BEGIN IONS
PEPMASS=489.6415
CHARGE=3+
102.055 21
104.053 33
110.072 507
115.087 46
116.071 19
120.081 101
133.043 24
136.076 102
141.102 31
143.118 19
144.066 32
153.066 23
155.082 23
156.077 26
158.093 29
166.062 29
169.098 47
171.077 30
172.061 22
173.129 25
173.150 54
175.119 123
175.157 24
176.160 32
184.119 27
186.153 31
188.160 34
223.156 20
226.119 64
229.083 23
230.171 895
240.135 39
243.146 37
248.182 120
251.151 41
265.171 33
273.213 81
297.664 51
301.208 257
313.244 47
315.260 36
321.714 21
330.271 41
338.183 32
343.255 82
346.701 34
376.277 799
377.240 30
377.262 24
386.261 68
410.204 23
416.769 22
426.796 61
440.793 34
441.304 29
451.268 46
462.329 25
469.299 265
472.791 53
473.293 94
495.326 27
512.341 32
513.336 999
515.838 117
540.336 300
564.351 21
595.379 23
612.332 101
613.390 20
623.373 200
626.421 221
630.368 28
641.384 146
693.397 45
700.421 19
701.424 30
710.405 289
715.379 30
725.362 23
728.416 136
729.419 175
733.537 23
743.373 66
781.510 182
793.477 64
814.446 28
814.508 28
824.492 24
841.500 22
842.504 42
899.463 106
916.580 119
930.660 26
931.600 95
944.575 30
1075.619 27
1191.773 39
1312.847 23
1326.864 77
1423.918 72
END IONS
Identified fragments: {"y1+": 376.277, "y2+": 513.336, "y3+": 626.421, "b1+": 301.208, "b3+": 469.299, "b4+": 540.336, "b5+": 641.384, "b6+": 728.416, "b7+": 841.500, "y2-H2O+": 495.326, "b5-H2O+": 623.373, "b6-H2O+": 710.405, "a1+": 273.213, "a3+": 441.304, "a4+": 512.341, "a5+": 613.390, "a6+": 700.421, "internal PA-CO": 141.102, "internal PA": 169.098, "internal LH-CO": 223.156, "internal PAA": 240.135, "internal LH": 251.151, "internal SILH": 451.268, "H immonium": 110.072, "intact tag": 230.171}
Call: [TMT6plex]-APAATSILHK[TMT6plex]
Est. probability: 99%
Other possibilities: none in contention
Calculated monoisotopic mass: 1465.9022 Da
Share of listed intensity explained: 60%
From protein: Myocardin-related transcription factor A (MRTFA, Q969V6)
Protein positions: 393-402
Order not fixed by the main ion series: P2-A3

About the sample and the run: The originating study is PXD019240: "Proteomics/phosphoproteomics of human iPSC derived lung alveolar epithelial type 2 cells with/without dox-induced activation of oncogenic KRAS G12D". Species: Homo sapiens. Conditions of this sample: strain: iPSC line with NKX2-1 GFP and SFTPC tdTomato reporters; material: iPSC-derived alveolar epithelial type 2 cells; genotype: doxycycline-inducible KRAS G12D in AAVS1; extract: whole proteome; tmt mix: doxycycline vs vehicle. Digested with trypsin. Measurements were performed with Q Exactive HF-X as the instrument. The peak lists were processed by MaxQuant, which moves fragments of known charge to their 1+ m/z.